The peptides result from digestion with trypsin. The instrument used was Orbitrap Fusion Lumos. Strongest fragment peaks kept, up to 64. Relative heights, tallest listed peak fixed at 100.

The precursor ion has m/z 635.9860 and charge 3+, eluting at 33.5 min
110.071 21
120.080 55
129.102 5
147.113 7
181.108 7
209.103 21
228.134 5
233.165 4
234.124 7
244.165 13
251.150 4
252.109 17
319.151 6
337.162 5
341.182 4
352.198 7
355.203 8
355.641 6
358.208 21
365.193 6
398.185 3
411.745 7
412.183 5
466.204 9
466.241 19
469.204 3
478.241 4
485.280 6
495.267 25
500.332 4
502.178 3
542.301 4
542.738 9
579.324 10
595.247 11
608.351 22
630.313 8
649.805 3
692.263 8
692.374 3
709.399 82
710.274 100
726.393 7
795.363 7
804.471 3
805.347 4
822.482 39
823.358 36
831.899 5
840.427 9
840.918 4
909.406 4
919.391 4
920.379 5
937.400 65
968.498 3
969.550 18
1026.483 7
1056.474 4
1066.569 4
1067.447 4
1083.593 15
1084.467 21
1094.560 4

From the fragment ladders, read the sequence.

Precursor at m/z 635.9860 and 3+, hence neutral mass 1904.936 Da.

We read the y series from the C-terminus, starting from water plus a proton (19.018):
y1 147.113: +128.095 = K
y2 244.165: +97.052 = P
y3 358.208: +114.043 = N
y4 495.267: +137.059 = H
y5 608.351: +113.084 = L/I
y6 709.399: +101.048 = T
y7 822.482: +113.083 = L/I
y8 969.550: +147.068 = F
y9 1083.593: +114.043 = N
Subtract the last y ion from the whole peptide (MH+): 822.35 = a gap, not read here

b ladder (N-terminus first), start = proton (1.007):
b2 209.103: +208.096 = possibly A + H
b3 337.162: +128.059 = Q
b4 466.204: +129.042 = E
b5 595.247: +129.043 = E
b6 710.274: +115.027 = D
b7 823.358: +113.084 = L/I
b8 937.400: +114.042 = N
b9 1084.467: +147.067 = F

Together the steps give (208.096 Da)QEEDLNFLTLHNPK, with each open stretch written as its mass. L = Leu or Ile.

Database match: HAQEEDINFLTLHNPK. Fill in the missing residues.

208.096 = HA (calculated 208.096)
The peptide's calculated mass is 1904.938 Da.

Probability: 99%
What each peak is:
* 110.071 = H immonium
* 120.080 = F immonium
* 129.102 = y1-H2O
* 147.113 = y1
* 181.108 = a2
* 209.103 = b2
* 228.134 = IN internal
* 244.165 = y2
* 251.150 = LH internal
* 252.109 = HN internal
* 319.151 = b3-H2O
* 337.162 = b3
* 341.182 = y3-NH3
* 352.198 = TLH internal
* 355.203 = y6++
* 355.641 = b6++
* 358.208 = y3
* 365.193 = LHN internal
* 411.745 = y7++
* 412.183 = b7++
* 466.204 = b4
* 466.241 = TLHN internal
* 469.204 = b8++
* 478.241 = y4-NH3
* 485.280 = y8++
* 495.267 = y4
* 502.178 = QEED internal
* 542.301 = y9++
* 542.738 = b9++
* 595.247 = b5
* 608.351 = y5
* 630.313 = precursor-NH3+++
* 649.805 = b11++
* 692.263 = b6-H2O
* 692.374 = y6-NH3
* 709.399 = y6
* 710.274 = b6
* 795.363 = a7
* 804.471 = y7-H2O
* 805.347 = b7-H2O
* 822.482 = y7
* 823.358 = b7
* 831.899 = b14++
* 840.427 = y14-H2O++
* 840.918 = y14-NH3++
* 909.406 = a8
* 919.391 = b8-H2O
* 920.379 = b8-NH3
* 937.400 = b8
* 969.550 = y8
* 1056.474 = a9
* 1066.569 = y9-NH3
* 1067.447 = b9-NH3
* 1083.593 = y9
* 1084.467 = b9